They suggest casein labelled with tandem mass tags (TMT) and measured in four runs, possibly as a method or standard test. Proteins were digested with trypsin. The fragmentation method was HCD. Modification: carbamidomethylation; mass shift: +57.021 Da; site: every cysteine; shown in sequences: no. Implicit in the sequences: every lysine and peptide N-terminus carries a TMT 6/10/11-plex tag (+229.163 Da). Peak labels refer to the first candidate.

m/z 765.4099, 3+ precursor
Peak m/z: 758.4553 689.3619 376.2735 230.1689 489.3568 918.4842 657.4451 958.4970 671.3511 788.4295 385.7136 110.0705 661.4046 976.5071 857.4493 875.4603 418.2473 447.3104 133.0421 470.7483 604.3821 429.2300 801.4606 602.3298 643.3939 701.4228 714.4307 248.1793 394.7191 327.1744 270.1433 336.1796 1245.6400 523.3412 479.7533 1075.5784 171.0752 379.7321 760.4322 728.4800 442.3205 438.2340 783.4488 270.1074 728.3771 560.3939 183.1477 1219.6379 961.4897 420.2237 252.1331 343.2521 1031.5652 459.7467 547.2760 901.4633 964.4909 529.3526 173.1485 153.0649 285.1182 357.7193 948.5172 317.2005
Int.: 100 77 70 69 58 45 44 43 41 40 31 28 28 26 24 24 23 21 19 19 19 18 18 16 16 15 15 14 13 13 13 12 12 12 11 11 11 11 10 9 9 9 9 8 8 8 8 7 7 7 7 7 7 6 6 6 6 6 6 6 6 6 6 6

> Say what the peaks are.
m/z 133.0421: immonium C(cam)
m/z 230.1689: cleaved tag
m/z 270.1074: PGD internal
m/z 317.2005: b1
m/z 376.2735: y1
m/z 379.7321: y5++
m/z 418.2473: b2
m/z 459.7467: y6++
m/z 489.3568: y2
m/z 602.3298: b4
m/z 604.3821: y3
m/z 643.3939: y4-H2O
m/z 661.4046: y4
m/z 671.3511: b5-H2O
m/z 689.3619: b5
m/z 758.4553: y5
m/z 760.4322: a6
m/z 788.4295: b6
m/z 857.4493: b7-H2O
m/z 875.4603: b7
m/z 901.4633: y6-NH3
m/z 918.4842: y6
m/z 948.5172: a8
m/z 958.4970: b8-H2O
m/z 976.5071: b8
m/z 1031.5652: y7
m/z 1075.5784: b9
m/z 1219.6379: y9
m/z 1245.6400: b11-H2O

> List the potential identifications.
STPSSVSTVSTICPGDLK
Confidence: 0.99
Lower-ranked matches: none in contention

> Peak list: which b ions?
b1, b2, b4, b5, b6, b7, b8 and b9.